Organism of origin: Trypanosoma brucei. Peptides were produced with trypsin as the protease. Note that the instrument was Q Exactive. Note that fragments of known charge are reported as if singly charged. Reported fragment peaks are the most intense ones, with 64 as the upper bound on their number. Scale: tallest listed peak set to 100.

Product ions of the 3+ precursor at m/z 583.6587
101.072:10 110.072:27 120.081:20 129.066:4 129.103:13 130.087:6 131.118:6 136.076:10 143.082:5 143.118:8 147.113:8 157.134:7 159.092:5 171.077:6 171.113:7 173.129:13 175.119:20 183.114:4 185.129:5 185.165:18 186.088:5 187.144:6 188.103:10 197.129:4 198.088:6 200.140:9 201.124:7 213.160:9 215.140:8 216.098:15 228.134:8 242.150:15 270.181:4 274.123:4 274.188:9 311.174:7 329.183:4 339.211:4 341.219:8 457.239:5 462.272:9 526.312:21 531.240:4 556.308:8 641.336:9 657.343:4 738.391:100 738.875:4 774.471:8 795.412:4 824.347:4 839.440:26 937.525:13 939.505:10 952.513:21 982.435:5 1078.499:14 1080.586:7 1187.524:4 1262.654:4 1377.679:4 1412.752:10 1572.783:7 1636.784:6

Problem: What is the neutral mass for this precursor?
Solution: 1747.954 Da, found by subtracting 1.00728 from the m/z and multiplying the difference by 3.

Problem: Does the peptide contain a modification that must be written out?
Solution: None.

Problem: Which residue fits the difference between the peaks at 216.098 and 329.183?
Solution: Delta = 113.085; match: leucine or isoleucine (L/I) (residue mass 113.084).

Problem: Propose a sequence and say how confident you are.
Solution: {"NTLQVLQLTPDTIHR": 0.99}

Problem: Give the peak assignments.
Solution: 175.119 (y1) | 526.312 (y4) | 641.336 (y5) | 738.391 (y6) | 839.440 (y7) | 952.513 (y8) | 1080.586 (y9) | 216.098 (b2) | 329.183 (b3) | 457.239 (b4) | 556.308 (b5) | 198.088 (b2-18) | 311.174 (b3-18) | 188.103 (a2) | 185.165 (VL-28 internal) | 187.144 (TL-28 internal) | 197.129 (TL-18 internal) | 200.140 (QV-28 internal) | 213.160 (VL internal) | 215.140 (TL internal) | 228.134 (QV internal) | 242.150 (LQ internal) | 341.219 (LQV internal) | 101.072 (imm. Q) | 110.072 (imm. H)